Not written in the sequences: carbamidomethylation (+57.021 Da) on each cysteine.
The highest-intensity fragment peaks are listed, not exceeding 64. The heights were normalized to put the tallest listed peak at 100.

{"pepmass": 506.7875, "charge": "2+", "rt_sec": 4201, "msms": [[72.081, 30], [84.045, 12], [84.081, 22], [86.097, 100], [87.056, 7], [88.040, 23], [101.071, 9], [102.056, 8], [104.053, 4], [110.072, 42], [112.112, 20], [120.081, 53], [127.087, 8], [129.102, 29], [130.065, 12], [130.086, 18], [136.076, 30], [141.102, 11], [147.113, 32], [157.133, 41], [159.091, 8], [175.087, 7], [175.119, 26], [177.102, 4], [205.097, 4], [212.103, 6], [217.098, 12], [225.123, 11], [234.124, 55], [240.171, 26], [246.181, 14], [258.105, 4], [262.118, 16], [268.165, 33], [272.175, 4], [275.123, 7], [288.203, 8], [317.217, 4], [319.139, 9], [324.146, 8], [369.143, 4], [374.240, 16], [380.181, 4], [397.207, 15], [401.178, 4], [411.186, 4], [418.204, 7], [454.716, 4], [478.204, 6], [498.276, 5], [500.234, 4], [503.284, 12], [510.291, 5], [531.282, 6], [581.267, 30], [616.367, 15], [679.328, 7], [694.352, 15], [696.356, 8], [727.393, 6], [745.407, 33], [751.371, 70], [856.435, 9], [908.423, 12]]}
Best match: [Delta:H(2)C(2)]-LQELEGAVK, good
Bond coverage: 7 of 8
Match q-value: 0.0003
Protein match: Myosin-10 (Myh10, Q61879)
Position in protein: 1801-1809
Taxon: Mus musculus
Annotation: {"immonium V": 72.081, "immonium E-H2O": 84.045, "immonium K-NH3": 84.081, "immonium L/I": 86.097, "immonium Q": 101.071, "immonium E": 102.056, "a1": 112.112, "y1-H2O": 129.102, "y1-NH3": 130.086, "y1": 147.113, "a2": 240.171, "y2": 246.181, "b2": 268.165, "y3": 317.217, "y4": 374.240, "b3-NH3": 380.181, "b3": 397.207, "p-NH3++": 498.276, "internal QELE": 500.234, "y5": 503.284, "b4": 510.291, "y6": 616.367, "b6-NH3": 679.328, "b6": 696.356, "y7-H2O": 727.393, "y7": 745.407, "y8-NH3": 856.435}

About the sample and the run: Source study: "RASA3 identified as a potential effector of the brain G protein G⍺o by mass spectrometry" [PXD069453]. The biological material was derived from Mus musculus. The proteins underwent trypsin digestion. Analysis was carried out on Q Exactive Plus.